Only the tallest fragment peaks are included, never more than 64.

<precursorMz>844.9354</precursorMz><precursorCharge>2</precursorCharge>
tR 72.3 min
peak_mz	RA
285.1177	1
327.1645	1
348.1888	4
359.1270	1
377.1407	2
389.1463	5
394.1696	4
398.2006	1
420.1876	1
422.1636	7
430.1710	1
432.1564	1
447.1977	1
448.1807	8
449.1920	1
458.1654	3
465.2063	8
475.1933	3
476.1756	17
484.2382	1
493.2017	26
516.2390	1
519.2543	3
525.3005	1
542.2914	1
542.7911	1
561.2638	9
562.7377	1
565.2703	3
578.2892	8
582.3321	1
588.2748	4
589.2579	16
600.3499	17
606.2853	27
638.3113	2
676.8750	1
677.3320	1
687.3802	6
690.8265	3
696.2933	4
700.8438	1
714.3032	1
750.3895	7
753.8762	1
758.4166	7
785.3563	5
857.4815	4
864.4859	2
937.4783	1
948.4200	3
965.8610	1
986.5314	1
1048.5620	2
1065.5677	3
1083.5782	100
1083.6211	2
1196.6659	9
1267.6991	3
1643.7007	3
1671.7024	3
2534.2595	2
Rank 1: SGNYAIPEVASPGIWK
Conf.: very strong
Runners-up: none
Modifications: none; Elemental formula: C78H117N19O23; Calculated monoisotopic mass: 1687.8570 Da; Error: -0.4 ppm; Share of listed intensity explained: 74%; Cleavages seen: 8 of 15; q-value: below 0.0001; Protein: Complement C3-H2 (Q9YIA8); Position in protein: 190-205; Neutral mass: 1687.856 Da; Residues the ladder does not order: S1-Y4, P12-K16
Marked peaks:
- int(YAI), 348.1888
- a4, 394.1696
- b4, 422.1636
- a5, 465.2063
- b5-18, 475.1933
- b5-17, 476.1756
- int(PEVAS), 484.2382
- b5, 493.2017
- y10^2+, 542.2914
- y10^2+ isotope, 542.7911
- a6, 578.2892
- b6-18, 588.2748
- b6-17, 589.2579
- y5, 600.3499
- b6, 606.2853
- y6, 687.3802
- y7, 758.4166
- y8, 857.4815
- y9, 986.5314
- y10-18, 1065.5677
- y10, 1083.5782
- y11, 1196.6659
- y12, 1267.6991

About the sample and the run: Protease for the digest: trypsin. Data acquired on timsTOF Pro.